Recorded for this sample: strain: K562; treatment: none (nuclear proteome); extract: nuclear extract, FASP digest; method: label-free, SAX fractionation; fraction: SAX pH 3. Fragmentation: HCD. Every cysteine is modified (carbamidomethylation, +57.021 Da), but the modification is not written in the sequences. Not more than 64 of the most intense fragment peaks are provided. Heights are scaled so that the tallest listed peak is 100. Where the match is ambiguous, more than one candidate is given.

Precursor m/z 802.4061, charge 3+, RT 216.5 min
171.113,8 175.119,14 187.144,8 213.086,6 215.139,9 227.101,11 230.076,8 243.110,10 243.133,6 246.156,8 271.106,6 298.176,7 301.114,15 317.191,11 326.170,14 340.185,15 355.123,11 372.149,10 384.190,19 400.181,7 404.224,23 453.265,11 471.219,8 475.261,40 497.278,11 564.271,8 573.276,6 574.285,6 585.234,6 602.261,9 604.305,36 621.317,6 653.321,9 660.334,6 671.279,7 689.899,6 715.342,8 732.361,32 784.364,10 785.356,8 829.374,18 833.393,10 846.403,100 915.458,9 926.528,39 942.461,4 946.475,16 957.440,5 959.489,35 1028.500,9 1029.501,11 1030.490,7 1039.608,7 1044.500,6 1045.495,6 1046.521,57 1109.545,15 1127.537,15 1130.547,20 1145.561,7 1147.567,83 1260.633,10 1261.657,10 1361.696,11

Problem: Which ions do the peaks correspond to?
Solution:
175.119 → y(1) +R
246.156 → y(2) +A
317.191 → y(3) +A
404.224 → y(4) +S
475.261 → y(5) +A
604.305 → y(6) +E
732.361 → y(7) +Q
846.403 → y(8) +N
959.489 → y(9) +L
1046.521 → y(10) +S
1147.567 → y(11) +T
574.285 → y(11)^2
1361.696 → y(13) +TI
171.113 → b(2) +VA
400.181 → b(4) +ND
471.219 → b(5) +A
602.261 → b(6) +M
915.458 → b(9) +SIL
1044.500 → b(10) +E
715.342 → y(7)-NH3
829.374 → y(8)-NH3
942.461 → y(9)-NH3
1028.500 → y(10)-H2O
1029.501 → y(10)-NH3
1130.547 → y(11)-NH3
1109.545 → y(21)-NH3^2
585.234 → b(6)-NH3
671.279 → b(7)-H2O
784.364 → b(8)-H2O
785.356 → b(8)-NH3
1127.537 → b(11)-H2O
187.144 → internal TI-CO
215.139 → internal TI
230.076 → internal ND
243.110 → internal NQ
243.133 → internal LE
301.114 → internal AND
372.149 → internal NQE
1045.495 → b(10) iso1

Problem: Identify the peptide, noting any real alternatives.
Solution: VANDAMSILETITSLNQEASAAR [high]